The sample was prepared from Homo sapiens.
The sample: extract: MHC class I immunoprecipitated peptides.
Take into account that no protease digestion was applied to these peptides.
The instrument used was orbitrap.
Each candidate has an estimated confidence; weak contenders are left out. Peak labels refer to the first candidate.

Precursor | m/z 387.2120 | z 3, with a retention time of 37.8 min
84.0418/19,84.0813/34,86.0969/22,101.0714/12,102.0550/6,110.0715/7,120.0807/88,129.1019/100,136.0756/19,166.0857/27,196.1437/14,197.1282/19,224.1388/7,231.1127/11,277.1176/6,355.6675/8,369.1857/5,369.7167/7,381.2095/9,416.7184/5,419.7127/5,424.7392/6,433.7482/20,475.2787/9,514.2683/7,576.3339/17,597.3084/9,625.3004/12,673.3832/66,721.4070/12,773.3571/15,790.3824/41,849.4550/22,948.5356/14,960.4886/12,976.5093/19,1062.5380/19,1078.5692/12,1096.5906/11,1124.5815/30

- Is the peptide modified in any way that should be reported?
  No, none.

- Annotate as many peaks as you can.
  y1 +F = 166.09, y6 = 790.38, b6++ = 369.72, b7++ +Q = 433.75, y2-NH3 = 277.12, y6-NH3 = 773.36, b2-H2O = 224.14, b6-NH3 = 721.41, b7-NH3 = 849.46, b7-H2O++ = 424.74, a1 = 101.07, precursor-H2O+++ = 381.21, int PDR = 369.19, Imm-K-NH3 = 84.08, Imm-L/I = 86.10, Imm-F = 120.08

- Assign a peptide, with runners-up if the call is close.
  #1 QLKPDRQQF	0.99